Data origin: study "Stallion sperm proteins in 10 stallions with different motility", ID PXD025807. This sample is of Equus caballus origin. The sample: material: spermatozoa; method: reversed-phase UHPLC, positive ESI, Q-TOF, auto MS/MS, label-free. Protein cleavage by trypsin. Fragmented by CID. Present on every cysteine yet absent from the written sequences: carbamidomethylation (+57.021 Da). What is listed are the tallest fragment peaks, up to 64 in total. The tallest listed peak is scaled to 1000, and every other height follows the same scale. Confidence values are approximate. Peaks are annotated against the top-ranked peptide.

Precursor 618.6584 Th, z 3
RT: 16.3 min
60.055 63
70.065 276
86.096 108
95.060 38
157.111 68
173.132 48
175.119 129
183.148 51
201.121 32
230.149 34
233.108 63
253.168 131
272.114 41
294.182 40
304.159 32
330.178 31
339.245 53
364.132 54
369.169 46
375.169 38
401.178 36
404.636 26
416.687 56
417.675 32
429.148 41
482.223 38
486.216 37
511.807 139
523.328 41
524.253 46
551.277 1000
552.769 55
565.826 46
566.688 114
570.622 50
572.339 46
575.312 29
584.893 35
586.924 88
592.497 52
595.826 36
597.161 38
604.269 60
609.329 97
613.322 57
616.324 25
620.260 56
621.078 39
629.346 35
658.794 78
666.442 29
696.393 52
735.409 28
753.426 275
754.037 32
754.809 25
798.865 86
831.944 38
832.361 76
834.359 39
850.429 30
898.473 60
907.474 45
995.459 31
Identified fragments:
175.119: y1 +R
304.159: y2 +E
832.361: y7
416.687: y7++
551.277: y9++ +IR
753.426: b7
511.807: b9++ +IR
401.178: y3-NH3
486.216: y8-NH3++
735.409: b7-H2O
339.245: a3
201.121: int. TV
70.065: P immonium
86.096: L/I immonium
Possible identities:
- RPLTVADIRPGMENER | high
Modified residues: none
Formula: C77H132N26O25S
Monoisotopic mass: 1852.9578 Da
Error: -2.4 ppm
Share of listed intensity explained: 48%
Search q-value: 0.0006
Organism: Equus caballus
Order not shown by the fragments: R1-D7, I8-R9, P10-N14